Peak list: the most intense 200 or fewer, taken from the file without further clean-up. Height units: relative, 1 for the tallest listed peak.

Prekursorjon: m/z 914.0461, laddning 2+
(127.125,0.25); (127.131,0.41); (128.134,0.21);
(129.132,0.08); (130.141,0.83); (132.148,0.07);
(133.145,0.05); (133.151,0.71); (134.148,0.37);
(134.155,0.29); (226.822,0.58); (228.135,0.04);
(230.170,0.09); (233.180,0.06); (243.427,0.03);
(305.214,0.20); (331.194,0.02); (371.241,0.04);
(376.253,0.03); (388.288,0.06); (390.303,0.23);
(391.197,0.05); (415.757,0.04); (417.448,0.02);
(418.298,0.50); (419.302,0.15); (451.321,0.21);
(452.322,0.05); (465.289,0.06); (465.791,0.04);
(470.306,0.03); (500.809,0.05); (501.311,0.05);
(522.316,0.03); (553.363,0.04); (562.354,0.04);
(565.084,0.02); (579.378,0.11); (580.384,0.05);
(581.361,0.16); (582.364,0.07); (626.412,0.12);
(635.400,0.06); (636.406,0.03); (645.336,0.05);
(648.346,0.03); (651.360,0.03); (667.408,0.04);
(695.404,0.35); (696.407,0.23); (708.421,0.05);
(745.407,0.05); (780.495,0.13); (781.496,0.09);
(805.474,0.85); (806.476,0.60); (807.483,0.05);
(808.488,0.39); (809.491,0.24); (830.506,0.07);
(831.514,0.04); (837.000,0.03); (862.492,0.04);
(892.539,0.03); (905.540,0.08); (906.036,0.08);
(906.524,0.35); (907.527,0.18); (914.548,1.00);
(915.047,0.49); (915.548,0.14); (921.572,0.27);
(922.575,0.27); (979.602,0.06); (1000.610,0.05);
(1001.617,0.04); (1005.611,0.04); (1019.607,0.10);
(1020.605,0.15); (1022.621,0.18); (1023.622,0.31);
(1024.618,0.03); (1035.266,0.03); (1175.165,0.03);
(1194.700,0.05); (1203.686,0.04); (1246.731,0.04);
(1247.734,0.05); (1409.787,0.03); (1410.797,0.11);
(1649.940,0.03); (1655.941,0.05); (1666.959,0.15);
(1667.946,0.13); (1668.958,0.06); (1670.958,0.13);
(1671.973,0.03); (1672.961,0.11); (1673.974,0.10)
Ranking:
1. [+304.2071]-IYNILTPEQK[+304.2071]	99%
Mods: a TMTpro tag on the N-terminus and a TMTpro tag on K10; Calculated mass: 1826.0799 Da; Precursor mass error: -1.2 ppm; Share of listed intensity explained: 65%; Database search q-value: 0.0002; Residues whose order the peaks leave open: none
Explained peaks:
y1	451.321
y2	579.378
y3	708.421
y4	805.474
y5	906.524
y6	1019.607
y8	1246.731
y9	1409.787
b1	418.298
b2	581.361
b3	695.404
b4	808.488
b5	921.572
b6	1022.621
y2-NH3	562.354
a1	390.303
a2	553.363
a3	667.408
a4	780.495
precursor-NH3^2+	905.540
NI internal	228.135
YNI internal	391.197
whole tag	305.214
reporter	127.125
reporter	127.131
reporter	128.134
reporter	129.132
reporter	130.141
reporter	132.148
reporter	133.145
reporter	133.151
reporter	134.148
reporter	134.155
b1 13C	419.302
y1 13C	452.322
y2 13C	580.384
b2 13C	582.364
b3 13C	696.407
a4 13C	781.496
y4 13C	806.476
y4 13C2	807.483
b4 13C	809.491
precursor-NH3^2+ 13C	906.036
y5 13C	907.527
b5 13C	922.575
y8 13C	1247.734

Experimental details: Proteolysis: trypsin. The instrument in this experiment was Orbitrap Fusion Lumos.